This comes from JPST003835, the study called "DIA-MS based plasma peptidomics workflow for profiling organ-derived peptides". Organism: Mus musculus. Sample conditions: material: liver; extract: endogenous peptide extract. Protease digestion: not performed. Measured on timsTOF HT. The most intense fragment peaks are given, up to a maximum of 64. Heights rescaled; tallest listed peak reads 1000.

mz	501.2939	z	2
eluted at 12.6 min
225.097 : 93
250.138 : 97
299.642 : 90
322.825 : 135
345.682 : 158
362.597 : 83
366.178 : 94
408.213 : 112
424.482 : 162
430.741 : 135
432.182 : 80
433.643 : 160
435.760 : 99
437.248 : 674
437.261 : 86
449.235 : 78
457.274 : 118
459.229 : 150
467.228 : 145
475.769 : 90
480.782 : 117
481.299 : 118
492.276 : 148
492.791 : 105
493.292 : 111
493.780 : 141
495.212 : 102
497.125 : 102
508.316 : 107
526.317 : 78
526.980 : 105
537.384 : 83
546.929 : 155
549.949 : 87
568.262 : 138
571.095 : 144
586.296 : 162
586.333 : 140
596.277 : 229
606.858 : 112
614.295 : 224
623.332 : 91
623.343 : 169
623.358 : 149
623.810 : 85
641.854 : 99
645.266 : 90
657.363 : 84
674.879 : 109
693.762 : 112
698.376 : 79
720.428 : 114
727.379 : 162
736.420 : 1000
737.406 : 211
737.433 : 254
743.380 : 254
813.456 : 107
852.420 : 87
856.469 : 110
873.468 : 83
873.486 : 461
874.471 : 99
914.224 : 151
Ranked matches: {"KHLDTFLK": 0.98}
Modified residues: none | Formula: C47H76N12O12 | Error: +2.7 ppm | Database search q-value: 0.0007 | Precursor neutral mass: 1000.573 Da | Order not shown by the fragments: H2-L3, T5-K8
What each peak is: internal HLD (366.178) | y7^2+ (437.248) | internal HLDT (467.228) | y4 (508.316) | y5 (623.343) | y7-NH3 (856.469) | y7 (873.486)